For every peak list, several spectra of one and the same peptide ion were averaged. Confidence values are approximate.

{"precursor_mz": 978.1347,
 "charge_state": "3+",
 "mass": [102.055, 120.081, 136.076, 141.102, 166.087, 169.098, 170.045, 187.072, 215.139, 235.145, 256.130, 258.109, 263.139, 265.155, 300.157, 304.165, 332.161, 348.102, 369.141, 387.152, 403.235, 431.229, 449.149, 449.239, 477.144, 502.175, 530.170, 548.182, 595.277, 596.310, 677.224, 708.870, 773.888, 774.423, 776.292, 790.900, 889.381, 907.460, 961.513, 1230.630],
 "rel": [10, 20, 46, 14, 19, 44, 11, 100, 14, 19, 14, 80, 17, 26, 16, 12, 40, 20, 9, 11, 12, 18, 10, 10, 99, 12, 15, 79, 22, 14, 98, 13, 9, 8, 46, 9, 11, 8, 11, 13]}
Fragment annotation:
166.087,y1+ +F
265.155,y2+ +V
596.310,y5+ +PAY
348.102,b3+ +C[+39.9949]FG
477.144,b4+ +E
548.182,b5+ +A
677.224,b6+ +E
776.292,b7+ +V
889.381,b8+ +I
530.170,b5-H2O+
449.149,a4+
141.102,int(PA-CO)
169.098,int(PA)
187.072,int(GE)
235.145,int(YV-CO)
256.130,int(SPA)
258.109,int(GEA)
263.139,int(YV)
300.157,int(AEV)
332.161,int(PAY)
387.152,int(GEAE)
431.229,int(PAYV)
102.055,imm E
120.081,imm F
136.076,imm Y
Best match: C[+39.9949]FGEAEVIAEPMIHPVVGVSGSSPAYVF (prob. 90%)
Modifications: cyclised carbamidomethylation on C1; Monoisotopic mass: 2931.3823 Da; Share of listed intensity explained: 84%; Cleavages seen: 9 of 27; Source protein: Pyrroline-5-carboxylate reductase (proC, P0A9L8); Protein's organism: Escherichia coli

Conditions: The origin of the sample is Escherichia coli. How were the ions fragmented? By HCD.